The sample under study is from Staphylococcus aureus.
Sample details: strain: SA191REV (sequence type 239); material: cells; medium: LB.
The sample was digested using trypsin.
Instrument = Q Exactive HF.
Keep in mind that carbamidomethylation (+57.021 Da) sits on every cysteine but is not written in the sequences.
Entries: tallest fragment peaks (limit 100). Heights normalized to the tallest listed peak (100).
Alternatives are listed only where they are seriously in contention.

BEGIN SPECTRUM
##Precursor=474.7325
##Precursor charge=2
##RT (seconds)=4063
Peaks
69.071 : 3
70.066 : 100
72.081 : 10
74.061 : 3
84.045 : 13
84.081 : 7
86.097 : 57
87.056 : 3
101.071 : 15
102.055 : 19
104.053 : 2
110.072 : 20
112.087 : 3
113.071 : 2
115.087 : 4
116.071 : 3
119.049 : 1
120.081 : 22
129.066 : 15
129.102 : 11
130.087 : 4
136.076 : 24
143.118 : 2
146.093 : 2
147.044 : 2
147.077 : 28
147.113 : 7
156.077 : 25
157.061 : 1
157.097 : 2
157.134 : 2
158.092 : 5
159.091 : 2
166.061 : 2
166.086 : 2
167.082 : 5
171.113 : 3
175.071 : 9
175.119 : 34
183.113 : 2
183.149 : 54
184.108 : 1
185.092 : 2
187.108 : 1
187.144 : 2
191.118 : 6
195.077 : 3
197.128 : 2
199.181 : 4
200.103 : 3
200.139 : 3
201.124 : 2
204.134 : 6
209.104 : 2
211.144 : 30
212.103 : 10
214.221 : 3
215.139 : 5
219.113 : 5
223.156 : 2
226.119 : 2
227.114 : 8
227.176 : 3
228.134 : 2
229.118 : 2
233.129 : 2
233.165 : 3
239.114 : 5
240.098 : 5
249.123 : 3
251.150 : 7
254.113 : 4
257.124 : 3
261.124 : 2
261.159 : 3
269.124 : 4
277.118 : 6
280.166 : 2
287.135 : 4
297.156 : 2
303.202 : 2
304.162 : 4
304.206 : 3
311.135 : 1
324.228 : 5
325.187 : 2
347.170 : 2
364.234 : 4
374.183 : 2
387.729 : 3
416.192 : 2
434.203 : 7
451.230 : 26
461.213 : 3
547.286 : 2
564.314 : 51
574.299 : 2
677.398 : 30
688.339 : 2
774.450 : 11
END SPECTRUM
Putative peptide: YPNISFAH
Match probability: 0.80
Other possibilities: another sequence or form (confidence 0.20)
Explained peaks:
70.066 imm. P
86.097 imm. L/I
87.056 imm. N
110.072 imm. H
120.081 imm. F
136.076 imm. Y
156.077 y1
209.104 y2-H2O
227.114 y2
233.129 a2
261.124 b2
325.187 internal-PNI
347.170 a3
374.183 y3
461.213 y4
574.299 y5
688.339 y6